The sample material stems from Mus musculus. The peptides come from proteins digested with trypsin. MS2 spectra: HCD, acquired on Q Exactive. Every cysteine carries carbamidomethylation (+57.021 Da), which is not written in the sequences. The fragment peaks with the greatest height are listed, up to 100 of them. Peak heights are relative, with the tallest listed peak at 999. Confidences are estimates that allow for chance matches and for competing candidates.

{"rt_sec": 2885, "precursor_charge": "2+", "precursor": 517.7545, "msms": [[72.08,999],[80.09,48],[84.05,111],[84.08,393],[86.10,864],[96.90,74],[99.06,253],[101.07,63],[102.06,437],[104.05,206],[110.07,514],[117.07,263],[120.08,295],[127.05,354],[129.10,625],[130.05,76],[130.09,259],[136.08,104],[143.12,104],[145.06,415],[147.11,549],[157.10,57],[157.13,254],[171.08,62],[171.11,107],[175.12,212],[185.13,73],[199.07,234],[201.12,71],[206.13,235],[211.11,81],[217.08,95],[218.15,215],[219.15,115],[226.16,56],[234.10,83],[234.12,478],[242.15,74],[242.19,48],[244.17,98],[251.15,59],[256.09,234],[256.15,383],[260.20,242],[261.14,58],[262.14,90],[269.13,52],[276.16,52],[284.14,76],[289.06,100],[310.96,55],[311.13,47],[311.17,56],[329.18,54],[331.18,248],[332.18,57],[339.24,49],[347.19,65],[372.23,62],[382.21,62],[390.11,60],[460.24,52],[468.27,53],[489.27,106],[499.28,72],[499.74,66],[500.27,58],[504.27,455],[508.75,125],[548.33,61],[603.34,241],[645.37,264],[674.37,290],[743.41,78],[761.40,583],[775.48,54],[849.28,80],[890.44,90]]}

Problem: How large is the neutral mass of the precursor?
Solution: 1033.494 Da = 2 × (m/z − 1.00728).

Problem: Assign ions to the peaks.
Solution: 72.08 is imm V, 86.10 is imm L/I, 129.10 is y1-18, 761.40 is y7, 147.11 is y1, 504.27 is y4, 102.06 is imm E, 145.06 is b2, 84.08 is imm K-17, 127.05 is b2-18, 674.37 is y6, 117.07 is a2, 130.09 is y1-17, 260.20 is y2, 603.34 is y5, 199.07 is internal SE-18, 256.09 is b3-18, 508.75 is precursor-18^2, 84.05 is imm E-18, 171.11 is internal AV, 143.12 is internal AV-28, 217.08 is internal SE, 890.44 is y8, 242.19 is y2-18

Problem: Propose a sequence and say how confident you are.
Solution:
1) GSESAVDELK	99%

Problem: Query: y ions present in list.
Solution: y1, y2, y4, y5, y6, y7 and y8.

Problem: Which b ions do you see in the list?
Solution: b2.

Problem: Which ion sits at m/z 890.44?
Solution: m/z 890.44 represents y8, namely the last 8 residues (ESAVDELK), charge 1+.

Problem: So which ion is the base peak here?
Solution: m/z 72.08 is due to imm V, that is, the immonium ion of valine.